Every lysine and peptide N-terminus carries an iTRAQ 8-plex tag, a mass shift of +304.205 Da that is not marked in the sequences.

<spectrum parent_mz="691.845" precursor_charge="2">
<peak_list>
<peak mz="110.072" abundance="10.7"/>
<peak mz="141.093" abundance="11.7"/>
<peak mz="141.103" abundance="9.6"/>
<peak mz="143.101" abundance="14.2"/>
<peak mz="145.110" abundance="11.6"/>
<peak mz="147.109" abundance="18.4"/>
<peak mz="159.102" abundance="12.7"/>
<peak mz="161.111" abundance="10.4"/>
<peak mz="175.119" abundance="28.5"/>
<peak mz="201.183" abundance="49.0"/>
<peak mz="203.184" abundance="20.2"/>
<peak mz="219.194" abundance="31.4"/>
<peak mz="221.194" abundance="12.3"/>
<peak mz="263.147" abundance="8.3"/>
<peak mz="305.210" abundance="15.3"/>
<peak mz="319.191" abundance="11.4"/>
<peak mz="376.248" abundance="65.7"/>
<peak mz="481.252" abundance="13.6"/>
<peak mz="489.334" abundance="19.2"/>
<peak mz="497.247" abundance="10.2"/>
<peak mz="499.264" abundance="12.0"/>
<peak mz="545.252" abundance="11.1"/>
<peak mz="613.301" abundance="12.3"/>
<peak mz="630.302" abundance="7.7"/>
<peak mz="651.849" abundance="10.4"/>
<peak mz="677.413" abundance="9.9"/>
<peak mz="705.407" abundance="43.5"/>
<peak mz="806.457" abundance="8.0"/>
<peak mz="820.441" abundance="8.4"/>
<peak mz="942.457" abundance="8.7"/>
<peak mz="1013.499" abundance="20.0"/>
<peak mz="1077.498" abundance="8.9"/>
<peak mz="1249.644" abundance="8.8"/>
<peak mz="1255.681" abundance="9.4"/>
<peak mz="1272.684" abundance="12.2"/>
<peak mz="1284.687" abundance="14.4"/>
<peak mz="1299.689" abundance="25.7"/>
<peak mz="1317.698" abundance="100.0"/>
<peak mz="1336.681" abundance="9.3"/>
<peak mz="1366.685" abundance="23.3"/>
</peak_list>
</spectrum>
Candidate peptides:
* ALTDM[Oxidation]PQMR (45%)
* ALTDMPQM[Oxidation]R (45%)
The fragments leave the site open.
Source protein: Fibrinogen alpha chain (FGA, P02671)
Location: 250-258
Fragment ions under the best match:
ion	m/z
y1	175.119
tag ion	305.210
b1	376.248
b2	489.334
a4	677.413
b4	705.407

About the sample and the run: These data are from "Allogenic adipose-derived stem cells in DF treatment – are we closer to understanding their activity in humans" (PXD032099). The biological material was derived from Homo sapiens. Conditions of this sample: material: wound scraping; clinical group: neuropathic diabetic foot ulcer. The proteins underwent trypsin digestion. Analysis was carried out on Q Exactive. Fragment peaks have been charge-reduced to 1+ wherever their charge could be determined.